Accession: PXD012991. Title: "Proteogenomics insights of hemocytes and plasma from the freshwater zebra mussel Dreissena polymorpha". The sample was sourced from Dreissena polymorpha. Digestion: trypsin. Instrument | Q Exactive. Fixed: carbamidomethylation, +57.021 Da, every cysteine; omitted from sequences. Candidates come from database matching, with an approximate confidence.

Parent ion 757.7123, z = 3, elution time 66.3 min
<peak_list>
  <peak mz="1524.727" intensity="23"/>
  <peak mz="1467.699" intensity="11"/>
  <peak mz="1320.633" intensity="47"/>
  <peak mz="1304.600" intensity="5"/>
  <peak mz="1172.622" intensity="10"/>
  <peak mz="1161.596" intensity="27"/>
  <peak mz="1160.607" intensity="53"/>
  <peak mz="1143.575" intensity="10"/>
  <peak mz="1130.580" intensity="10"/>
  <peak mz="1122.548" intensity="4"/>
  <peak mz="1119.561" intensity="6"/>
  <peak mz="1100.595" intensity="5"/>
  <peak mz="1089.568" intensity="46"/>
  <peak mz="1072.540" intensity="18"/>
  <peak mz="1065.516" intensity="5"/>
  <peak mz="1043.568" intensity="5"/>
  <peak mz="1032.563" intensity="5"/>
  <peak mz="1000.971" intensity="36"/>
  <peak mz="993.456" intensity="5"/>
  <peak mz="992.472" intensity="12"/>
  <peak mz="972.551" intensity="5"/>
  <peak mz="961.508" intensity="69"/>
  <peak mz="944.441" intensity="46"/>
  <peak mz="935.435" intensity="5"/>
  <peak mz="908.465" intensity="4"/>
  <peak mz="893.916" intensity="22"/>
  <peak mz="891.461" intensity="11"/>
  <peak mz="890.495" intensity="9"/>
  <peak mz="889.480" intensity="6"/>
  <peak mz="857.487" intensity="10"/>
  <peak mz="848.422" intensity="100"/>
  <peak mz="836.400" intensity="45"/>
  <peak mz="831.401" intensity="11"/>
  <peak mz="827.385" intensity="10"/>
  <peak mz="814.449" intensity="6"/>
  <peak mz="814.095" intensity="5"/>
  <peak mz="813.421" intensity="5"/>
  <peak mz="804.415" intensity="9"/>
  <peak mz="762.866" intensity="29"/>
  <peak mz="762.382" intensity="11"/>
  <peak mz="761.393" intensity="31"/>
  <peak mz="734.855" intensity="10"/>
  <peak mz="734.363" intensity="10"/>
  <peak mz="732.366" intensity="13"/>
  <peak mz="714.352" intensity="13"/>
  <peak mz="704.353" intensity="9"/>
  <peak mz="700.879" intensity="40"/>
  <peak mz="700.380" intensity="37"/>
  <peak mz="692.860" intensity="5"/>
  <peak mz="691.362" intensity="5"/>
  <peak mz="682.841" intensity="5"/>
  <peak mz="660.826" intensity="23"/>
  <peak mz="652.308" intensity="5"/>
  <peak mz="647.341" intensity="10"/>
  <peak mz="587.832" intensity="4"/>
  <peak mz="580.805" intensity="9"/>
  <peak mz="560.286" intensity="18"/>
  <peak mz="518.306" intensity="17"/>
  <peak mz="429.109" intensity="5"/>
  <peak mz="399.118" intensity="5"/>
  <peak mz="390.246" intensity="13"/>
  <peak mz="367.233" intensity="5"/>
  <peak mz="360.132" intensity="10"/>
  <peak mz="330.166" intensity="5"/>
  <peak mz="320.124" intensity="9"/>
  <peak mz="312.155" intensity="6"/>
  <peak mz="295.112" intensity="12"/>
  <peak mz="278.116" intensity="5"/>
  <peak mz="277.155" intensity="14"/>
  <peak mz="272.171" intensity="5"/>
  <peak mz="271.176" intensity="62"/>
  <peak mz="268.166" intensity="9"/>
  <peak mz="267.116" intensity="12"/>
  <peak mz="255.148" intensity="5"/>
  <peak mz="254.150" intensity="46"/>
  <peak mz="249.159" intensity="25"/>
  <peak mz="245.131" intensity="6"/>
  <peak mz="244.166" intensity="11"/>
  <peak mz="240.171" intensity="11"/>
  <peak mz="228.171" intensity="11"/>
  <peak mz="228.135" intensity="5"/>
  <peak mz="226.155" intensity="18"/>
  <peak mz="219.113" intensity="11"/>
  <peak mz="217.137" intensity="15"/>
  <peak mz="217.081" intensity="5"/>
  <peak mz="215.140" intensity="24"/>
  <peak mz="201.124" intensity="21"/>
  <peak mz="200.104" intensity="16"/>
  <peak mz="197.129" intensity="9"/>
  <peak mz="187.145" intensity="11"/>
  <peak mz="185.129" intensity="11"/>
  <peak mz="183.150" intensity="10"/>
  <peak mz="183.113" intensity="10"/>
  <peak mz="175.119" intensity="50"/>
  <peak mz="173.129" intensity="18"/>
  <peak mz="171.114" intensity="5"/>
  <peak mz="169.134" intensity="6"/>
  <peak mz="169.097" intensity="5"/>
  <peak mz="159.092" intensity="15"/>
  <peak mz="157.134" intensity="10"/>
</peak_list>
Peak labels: 175.119: y1+ +R | 390.246: y3+ +SK | 518.306: y4+ +Q | 647.341: y5+ +E | 761.393: y6+ +N | 848.422: y7+ +S | 961.508: y8+ +L | 1089.568: y9+ +Q | 1160.607: y10+ +A | 580.805: y10++ | 1320.633: y11+ +C | 660.826: y11++ | 1467.699: y12+ +F | 734.363: y12++ | 1524.727: y13+ +G | 762.866: y13++ | 836.400: y14++ +F | 893.916: y15++ +D | 944.441: y16++ +T | 1000.971: y17++ +L | 271.176: b2+ +VK[+43.0058] | 804.415: b7+ | 831.401: y7-NH3+ | 1072.540: y9-NH3+ | 1143.575: y10-NH3+ | 652.308: y11-NH3++ | 827.385: y14-H2O++ | 935.435: y16-H2O++ | 992.472: y17-NH3++ | 254.150: b2-NH3+ | 367.233: b3-NH3+ | 173.129: int LS-CO | 183.113: int LS-H2O | 187.145: int LT-CO | 197.129: int LT-H2O | 200.104: int AQ | 201.124: int LS | 215.140: int LT | 217.081: int TD | 312.155: int LTD-H2O | 320.124: int DFG | 330.166: int LTD | 360.132: int CAQ
Best match: VK[+43.0058]LTDFGFCAQLSNEQSKR
Certainty: highly likely
Modifications: carbamylation on K2 | Formula: C97H155N29O32S | Calculated monoisotopic mass: 2270.1114 Da | Mass error: +1.6 ppm | Cleavages seen: 16 of 18 | Protein match: non-specific serine/threonine protein kinase (DPMN_004239, A0A9D4MPZ4) | Residues: 346-364 | Species: Dreissena polymorpha | Precursor neutral mass: 2270.115 Da